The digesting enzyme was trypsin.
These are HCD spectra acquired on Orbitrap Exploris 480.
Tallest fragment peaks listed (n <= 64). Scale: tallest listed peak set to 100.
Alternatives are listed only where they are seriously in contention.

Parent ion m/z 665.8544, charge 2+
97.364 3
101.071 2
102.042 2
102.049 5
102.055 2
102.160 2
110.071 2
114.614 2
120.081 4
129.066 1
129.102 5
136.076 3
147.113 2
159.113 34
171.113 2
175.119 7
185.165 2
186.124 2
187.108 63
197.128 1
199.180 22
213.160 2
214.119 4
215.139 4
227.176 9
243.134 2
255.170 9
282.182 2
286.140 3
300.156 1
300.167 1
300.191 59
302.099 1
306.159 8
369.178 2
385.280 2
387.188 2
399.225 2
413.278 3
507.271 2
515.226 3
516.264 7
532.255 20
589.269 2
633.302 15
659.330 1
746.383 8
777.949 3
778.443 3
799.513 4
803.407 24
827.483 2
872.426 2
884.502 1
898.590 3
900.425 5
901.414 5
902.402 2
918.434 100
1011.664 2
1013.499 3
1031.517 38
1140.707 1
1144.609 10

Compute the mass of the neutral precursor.
Take the m/z, subtract 1.00728, multiply what remains by 2, and you get 1329.694 Da.

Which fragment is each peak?
y1: 175.119
y2: 306.159
y4: 532.255
y5: 633.302
y6: 746.383
y7: 803.407
y8: 918.434
y9: 1031.517
y9^2: 516.264
y10: 1144.609
b2: 187.108
b3: 300.191
b4: 413.278
y4-NH3: 515.226
y8-H2O: 900.425
y8-NH3: 901.414
y9-H2O: 1013.499
b3-H2O: 282.182
a2: 159.113
a4: 385.280
int(GL): 171.113
int(VL-CO): 185.165
int(LT-H2O): 197.128
int(LL-CO): 199.180
int(VL): 213.160
int(LT): 215.139
int(LL): 227.176
int(LN(deam)G): 286.140
int(N(deam)GLT): 387.188
int(LLN(deam)G): 399.225
immonium E: 102.055

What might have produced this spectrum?
SVLLN(deam)GLTPEMR
Confidence: very high, 99%

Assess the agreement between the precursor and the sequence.
The m/z calculates to 665.8554, so the error is -1.5 ppm.

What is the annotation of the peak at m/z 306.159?
At m/z 306.159 the ion is y2, which denotes the last 2 residues (MR), charge 1+.

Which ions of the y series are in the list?
y1, y2, y4, y5, y6, y7, y8, y9 and y10.